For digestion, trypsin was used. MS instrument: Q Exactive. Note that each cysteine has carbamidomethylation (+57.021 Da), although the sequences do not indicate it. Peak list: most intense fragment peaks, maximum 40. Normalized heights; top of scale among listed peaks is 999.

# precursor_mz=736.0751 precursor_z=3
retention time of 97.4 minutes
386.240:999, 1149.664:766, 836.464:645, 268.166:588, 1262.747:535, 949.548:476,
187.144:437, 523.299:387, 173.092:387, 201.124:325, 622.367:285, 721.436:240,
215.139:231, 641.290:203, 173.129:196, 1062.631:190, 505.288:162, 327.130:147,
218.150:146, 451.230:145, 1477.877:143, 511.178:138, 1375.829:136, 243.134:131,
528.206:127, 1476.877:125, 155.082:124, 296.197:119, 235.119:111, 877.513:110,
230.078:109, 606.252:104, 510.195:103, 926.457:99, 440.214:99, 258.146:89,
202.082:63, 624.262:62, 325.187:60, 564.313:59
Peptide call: ATISNDGATIISLLDVVHPAAK, confident
Monoisotopic mass: 2205.2005 Da | Share of listed intensity explained: 82% | Bond coverage: 13 of 21 | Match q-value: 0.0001
Annotated peaks:
155.08 → b2-H2O
173.09 → b2
187.14 → int TI-CO
201.12 → y2-NH3
202.08 → int SN
215.14 → int TI
218.15 → y2
230.08 → int ND
235.12 → int HP
268.17 → b3-H2O
386.24 → y4
451.23 → int DVVH
523.30 → y5
622.37 → y6
641.29 → b7-H2O
721.44 → y7
836.46 → y8
926.46 → b10-H2O
949.55 → y9
1062.63 → y10
1149.66 → y11
1262.75 → y12
1375.83 → y13
1476.88 → y14
1477.88 → y14 13C